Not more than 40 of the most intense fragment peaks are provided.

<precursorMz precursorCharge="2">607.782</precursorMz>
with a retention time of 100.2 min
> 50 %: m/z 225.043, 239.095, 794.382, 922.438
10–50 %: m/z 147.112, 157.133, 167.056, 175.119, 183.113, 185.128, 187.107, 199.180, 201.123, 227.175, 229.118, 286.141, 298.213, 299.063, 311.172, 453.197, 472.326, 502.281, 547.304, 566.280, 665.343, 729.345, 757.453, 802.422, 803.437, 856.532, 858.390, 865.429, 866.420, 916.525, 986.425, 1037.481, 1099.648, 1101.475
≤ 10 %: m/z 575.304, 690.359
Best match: LDGAEYLMM(+15.99)R
How sure: 60%
Other possibilities: LDGAEYLM(+15.99)MR, probability 40%
The doubt is over which residue is modified.
Protein: Co-chaperonin GroES (groES, A0A1Z3NDR4)
Protein positions: 80-89
Species: Bdellovibrio bacteriovorus
Neutral mass: 1213.549 Da
Peaks accounted for, taking the likeliest candidate: y(1) 175.12; a(2) 201.12; b(2) 229.12; b(3) 286.14; y(3) 453.20; y(4)-CH4SO 502.28; y(4) 566.28; y(5)-CH4SO 665.34; y(5) 729.35; y(6) 858.39; y(7)-CH4SO 865.43; y(9)-CH4SO 1037.48; y(9) 1101.48

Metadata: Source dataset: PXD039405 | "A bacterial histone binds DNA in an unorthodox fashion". Recorded for this sample: organism: Bdellovibrio bacteriovorus; material: cells; extract: whole cell extract; method: Q Exactive, HCD, 120 min gradient. Digestion of the proteins employed trypsin. Fragmented by HCD.